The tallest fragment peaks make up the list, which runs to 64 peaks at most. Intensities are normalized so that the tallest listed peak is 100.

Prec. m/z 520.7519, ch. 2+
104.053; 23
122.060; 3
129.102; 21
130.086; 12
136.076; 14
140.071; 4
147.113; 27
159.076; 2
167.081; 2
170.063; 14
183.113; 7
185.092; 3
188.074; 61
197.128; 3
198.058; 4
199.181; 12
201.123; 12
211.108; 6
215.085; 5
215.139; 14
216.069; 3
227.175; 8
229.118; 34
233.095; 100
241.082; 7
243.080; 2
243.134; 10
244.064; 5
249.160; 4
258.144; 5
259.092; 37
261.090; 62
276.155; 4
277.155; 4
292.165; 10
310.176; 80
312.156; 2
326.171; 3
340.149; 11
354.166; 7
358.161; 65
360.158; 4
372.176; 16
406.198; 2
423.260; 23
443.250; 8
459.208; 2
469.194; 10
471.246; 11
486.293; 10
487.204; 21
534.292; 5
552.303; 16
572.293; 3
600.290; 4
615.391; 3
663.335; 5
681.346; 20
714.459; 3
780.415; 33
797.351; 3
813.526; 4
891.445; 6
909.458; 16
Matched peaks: 104.053: imm(M) | 129.102: y1-H2O | 130.086: y1-NH3 | 136.076: imm(Y) | 147.113: y1 | 201.123: internal EV-CO | 211.108: internal EV-H2O | 215.139: internal EI-CO | 229.118: internal EV | 233.095: a2 | 241.082: internal EE-H2O | 243.080: b2-H2O | 243.134: internal EI | 249.160: internal IY-CO | 259.092: internal EE | 261.090: b2 | 277.155: internal IY | 292.165: y2-H2O | 310.176: y2 | 340.149: internal EVE-H2O | 354.166: internal EEI-H2O | 358.161: internal EVE | 360.158: b3 | 372.176: internal EEI | 406.198: internal EIY | 423.260: y3 | 471.246: internal VEEI | 487.204: internal EVEE | 534.292: y4-H2O | 552.303: y4 | 663.335: y5-H2O | 681.346: y5 | 780.415: y6 | 891.445: y7-H2O | 909.458: y7
What it could be: {"MEVEEIYK": "very strong, 99%"}
PTMs: none | Calculated mass: 1039.4896 Da | Share of listed intensity explained: 79% | Bonds covered: 7 of 7

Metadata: The sample: run type: standard. For these spectra the fragmentation method was HCD. The sample consists of synthetic peptides.